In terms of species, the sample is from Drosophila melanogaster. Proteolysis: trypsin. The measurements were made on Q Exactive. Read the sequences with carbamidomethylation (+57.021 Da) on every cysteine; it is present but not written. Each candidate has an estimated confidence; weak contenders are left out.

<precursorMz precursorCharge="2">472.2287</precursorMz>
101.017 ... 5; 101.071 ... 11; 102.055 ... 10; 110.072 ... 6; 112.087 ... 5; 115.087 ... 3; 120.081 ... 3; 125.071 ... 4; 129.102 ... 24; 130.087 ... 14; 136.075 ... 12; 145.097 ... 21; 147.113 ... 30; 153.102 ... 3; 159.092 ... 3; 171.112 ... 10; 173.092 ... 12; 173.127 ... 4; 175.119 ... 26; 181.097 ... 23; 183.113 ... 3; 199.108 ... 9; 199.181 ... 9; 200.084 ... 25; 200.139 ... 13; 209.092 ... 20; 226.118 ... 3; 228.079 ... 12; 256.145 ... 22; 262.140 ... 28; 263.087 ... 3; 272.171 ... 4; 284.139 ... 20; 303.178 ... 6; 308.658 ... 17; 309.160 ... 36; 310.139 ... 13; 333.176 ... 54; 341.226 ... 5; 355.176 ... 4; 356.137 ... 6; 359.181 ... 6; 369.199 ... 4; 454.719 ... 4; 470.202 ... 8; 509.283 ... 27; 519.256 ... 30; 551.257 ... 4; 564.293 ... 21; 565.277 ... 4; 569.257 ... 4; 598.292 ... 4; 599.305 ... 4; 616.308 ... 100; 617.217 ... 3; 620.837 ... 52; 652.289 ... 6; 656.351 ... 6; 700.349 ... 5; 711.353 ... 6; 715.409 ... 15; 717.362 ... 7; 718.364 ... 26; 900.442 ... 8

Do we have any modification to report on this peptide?
No.

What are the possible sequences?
{"EPTPWADK": 0.99}

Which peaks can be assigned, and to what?
102.055 (a1); 129.102 (y1-18); 130.087 (y1-17); 147.113 (y1); 159.092 (Imm-W); 199.108 (a2); 209.092 (b2-18); 262.140 (y2); 308.658 (y5^2); 310.139 (b3-18); 333.176 (y3); 355.176 (internal-PWA); 359.181 (y6^2); 470.202 (internal-PWAD); 519.256 (y4); 598.292 (y5-18); 616.308 (y5); 717.362 (y6)

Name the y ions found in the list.
y1, y2, y3, y4, y5 and y6.

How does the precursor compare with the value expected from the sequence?
Compared with the calculated m/z (472.2296), the error amounts to -2.0 ppm.